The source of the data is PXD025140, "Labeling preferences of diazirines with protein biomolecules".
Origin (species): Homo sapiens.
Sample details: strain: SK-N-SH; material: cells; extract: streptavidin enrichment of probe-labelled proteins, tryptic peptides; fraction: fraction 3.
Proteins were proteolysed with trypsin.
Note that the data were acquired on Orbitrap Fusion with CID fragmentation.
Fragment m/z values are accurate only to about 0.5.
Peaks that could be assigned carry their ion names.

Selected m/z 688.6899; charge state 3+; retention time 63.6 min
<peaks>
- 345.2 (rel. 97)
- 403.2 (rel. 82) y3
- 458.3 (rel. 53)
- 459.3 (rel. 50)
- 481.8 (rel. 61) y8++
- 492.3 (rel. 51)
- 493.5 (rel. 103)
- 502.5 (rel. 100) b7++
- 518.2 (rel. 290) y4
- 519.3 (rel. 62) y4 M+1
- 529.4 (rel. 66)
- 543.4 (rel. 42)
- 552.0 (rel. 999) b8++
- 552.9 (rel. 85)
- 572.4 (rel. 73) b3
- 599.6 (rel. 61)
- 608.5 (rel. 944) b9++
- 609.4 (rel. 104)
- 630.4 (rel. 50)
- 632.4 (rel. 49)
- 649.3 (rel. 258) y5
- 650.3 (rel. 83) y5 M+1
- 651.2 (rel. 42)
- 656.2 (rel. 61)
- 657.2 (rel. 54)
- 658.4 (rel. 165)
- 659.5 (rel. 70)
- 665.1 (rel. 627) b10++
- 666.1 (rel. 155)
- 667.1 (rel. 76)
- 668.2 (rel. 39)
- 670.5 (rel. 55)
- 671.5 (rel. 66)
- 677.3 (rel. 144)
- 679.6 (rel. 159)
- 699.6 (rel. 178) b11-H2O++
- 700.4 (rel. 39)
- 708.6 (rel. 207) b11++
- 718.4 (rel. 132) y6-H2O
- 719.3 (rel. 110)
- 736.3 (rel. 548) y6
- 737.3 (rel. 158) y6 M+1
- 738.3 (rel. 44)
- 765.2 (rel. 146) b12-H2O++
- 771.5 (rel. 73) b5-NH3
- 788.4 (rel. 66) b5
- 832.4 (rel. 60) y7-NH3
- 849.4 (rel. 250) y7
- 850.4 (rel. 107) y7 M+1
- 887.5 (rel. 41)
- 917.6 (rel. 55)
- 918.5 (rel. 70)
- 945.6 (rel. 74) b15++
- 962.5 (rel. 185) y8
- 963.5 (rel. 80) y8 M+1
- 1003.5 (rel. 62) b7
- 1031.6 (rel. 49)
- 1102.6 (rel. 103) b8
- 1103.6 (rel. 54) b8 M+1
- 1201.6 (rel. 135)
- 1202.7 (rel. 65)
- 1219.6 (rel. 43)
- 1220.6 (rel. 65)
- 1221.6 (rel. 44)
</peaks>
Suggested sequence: [TMT6plex]-TQISETNVILSMDNNR
Conf.: 99%
Modifications: a TMT 6/10/11-plex tag on the N-terminus | Elemental formula: C82[13C]4H147N24[15N]O31S | Calculated monoisotopic mass: 2063.0520 Da | Backbone bonds with an ion: 10 of 15 | Organism: Homo sapiens | Specificity: one end was not made by the enzyme